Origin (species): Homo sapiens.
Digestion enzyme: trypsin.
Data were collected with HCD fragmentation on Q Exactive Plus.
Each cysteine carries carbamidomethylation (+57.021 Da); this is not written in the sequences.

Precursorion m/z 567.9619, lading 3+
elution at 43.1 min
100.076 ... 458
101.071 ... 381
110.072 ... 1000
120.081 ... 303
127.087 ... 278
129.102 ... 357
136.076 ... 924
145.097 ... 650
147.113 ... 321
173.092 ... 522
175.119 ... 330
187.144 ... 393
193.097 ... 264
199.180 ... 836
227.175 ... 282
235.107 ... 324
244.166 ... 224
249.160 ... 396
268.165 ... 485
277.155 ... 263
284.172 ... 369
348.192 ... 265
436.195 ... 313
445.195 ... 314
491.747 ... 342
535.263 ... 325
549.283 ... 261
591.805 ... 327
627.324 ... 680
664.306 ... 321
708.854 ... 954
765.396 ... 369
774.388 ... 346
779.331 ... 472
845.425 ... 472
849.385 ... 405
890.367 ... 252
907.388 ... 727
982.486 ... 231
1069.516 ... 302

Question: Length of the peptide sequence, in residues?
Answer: Residue count: 15.

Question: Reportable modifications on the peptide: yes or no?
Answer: No modification to report.

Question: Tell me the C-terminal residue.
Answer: Lysine [K].

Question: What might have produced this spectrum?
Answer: ATLYALSHAVNNYHK
P(correct): 99%
Other contenders: -

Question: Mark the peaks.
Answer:
ion	m/z
imm. H	110.072
y1-H2O	129.102
imm. Y	136.076
a2	145.097
y1	147.113
b2	173.092
int. YA	235.107
int. LY-CO	249.160
b3-H2O	268.165
int. LY	277.155
y2	284.172
int. LYA	348.192
y8++	491.747
y9++	535.263
y10++	591.805
y11++	627.324
y12++	708.854
y13++	765.396
y6	774.388
y7	845.425
y8	982.486
y9	1069.516

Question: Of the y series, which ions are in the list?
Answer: y1, y2, y6, y7, y8, y9, y10, y11, y12 and y13.

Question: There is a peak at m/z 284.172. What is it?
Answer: m/z 284.172 is y2: the last 2 residues (HK), charge 1+.

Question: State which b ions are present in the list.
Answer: b2.